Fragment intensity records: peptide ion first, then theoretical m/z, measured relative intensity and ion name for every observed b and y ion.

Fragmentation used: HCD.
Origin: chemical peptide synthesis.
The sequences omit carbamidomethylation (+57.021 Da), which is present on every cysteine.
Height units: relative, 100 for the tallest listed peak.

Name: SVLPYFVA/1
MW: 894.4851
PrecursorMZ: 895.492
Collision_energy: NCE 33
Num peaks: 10
187.108 42 b2
189.123 11 y2
300.192 22 b3
336.192 28 y3
397.245 23 b4
499.255 8 y4
560.308 8 b5
596.308 100 y5
707.376 14 b6
709.392 16 y6

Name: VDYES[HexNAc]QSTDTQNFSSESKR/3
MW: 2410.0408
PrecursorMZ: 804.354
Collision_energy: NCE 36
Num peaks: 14
175.119 49 y1
215.103 26 b2
378.166 63 b3
390.246 53 y3
606.321 27 y5
693.353 90 y6
743.842 20 y13++
840.421 32 y7
954.464 92 y8
1082.522 52 y9
1183.570 100 y10
1298.597 52 y11
1399.645 60 y12
1486.677 80 y13

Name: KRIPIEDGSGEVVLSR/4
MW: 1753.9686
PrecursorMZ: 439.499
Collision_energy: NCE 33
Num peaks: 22
175.119 31 y1
188.121 2 y3++
237.655 6 y4++
262.151 34 y2
285.203 3 b2
375.235 100 y3
398.287 3 b3
426.751 4 b7++
455.261 3 b8++
474.303 63 y4
498.777 6 b9++
527.288 16 b10++
573.372 10 y5
591.809 44 b11++
608.424 5 b5
641.344 7 b12++
737.467 4 b6
852.494 5 b7
909.515 2 b8
996.547 1 b9
1053.569 5 b10
1182.611 7 b11